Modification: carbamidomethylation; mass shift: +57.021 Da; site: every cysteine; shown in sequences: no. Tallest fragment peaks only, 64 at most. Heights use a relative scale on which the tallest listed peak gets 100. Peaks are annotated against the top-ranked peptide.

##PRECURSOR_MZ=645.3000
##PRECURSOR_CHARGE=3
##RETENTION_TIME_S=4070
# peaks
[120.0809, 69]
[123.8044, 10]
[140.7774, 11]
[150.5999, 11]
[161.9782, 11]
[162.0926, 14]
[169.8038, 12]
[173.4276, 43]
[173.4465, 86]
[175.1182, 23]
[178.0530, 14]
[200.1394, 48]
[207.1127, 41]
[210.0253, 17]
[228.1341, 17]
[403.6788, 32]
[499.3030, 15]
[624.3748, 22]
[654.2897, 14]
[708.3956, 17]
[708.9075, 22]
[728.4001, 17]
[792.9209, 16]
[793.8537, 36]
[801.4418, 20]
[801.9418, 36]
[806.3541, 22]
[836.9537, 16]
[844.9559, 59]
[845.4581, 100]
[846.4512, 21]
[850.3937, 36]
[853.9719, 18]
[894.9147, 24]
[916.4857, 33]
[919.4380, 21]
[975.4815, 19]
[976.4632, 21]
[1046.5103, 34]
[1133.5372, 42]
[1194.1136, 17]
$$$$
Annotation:
175.1182	y1
499.3030	y4
728.4001	y6
975.4815	y8
1046.5103	y9
1133.5372	y10
793.8537	y15^2
850.3937	y16^2
207.1127	a2
120.0809	imm. F
Peptide call: FSLGDGSHSASCTQNPIR - good
PTMs: only the fixed ones
Elemental formula: C79H124N26O29S
Calculated monoisotopic mass: 1932.8748 Da
Matched intensity: 29%
Backbone bonds with an ion: 8 of 17
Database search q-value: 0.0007
Protein match: Coiled-coil domain-containing protein 157 (Ccdc157, Q5SPX1)
Species: Mus musculus
Neutral mass: 1932.878 Da
Order taken from the database: F1-S2, G4-H8, S11-C12, T13-Q14, N15-I17

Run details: Source species: Mus musculus. Sample conditions: material: testis lysate; treatment: SLX/SLXL1 antibody immunoprecipitation. Digestion: trypsin. The method of fragmentation was HCD.